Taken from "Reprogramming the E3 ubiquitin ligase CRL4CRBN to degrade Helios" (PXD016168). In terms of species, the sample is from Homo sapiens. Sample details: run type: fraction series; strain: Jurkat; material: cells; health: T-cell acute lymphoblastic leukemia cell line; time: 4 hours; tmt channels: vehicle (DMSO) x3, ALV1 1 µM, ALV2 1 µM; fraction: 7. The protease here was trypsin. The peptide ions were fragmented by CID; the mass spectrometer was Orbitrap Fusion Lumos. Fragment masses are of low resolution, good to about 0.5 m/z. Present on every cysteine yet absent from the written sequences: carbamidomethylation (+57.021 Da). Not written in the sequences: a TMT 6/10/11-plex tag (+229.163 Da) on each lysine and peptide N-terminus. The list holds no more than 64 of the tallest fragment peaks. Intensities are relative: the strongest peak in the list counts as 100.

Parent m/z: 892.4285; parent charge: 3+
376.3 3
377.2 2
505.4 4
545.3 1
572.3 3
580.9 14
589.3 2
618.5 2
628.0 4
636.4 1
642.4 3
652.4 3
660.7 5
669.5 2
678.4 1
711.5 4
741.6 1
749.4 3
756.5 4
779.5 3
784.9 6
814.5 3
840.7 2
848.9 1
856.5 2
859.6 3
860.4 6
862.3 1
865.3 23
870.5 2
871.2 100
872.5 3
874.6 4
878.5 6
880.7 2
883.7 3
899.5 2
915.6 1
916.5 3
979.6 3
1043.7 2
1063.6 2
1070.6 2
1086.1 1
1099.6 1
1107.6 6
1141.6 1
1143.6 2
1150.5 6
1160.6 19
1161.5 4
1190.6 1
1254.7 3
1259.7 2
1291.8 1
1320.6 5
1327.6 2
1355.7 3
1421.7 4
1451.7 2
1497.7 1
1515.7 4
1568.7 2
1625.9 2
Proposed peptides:
1) M[Oxidation]TGTLETQFTCPFCNHEK (0.99)
Calculated monoisotopic mass: 2674.2595 Da
Share of listed intensity explained: 69%
Bonds covered: 13 of 17
Measured neutral mass: 2674.264 Da
Peak annotations:
376.3,y1
505.4,y2
642.4,y3
756.5,y4
916.5,y5
1063.6,y6
1160.6,y7
580.9,y7++
1320.6,y8
660.7,y8++
1421.7,y9
711.5,y9++
1568.7,y10
784.9,y10++
749.4,b5
878.5,b6
979.6,b7
1107.6,b8
1254.7,b9
628.0,b9++
1355.7,b10
1515.7,b11
860.4,b6-H2O
871.2,b13-H2O++
1161.5,y7 isotope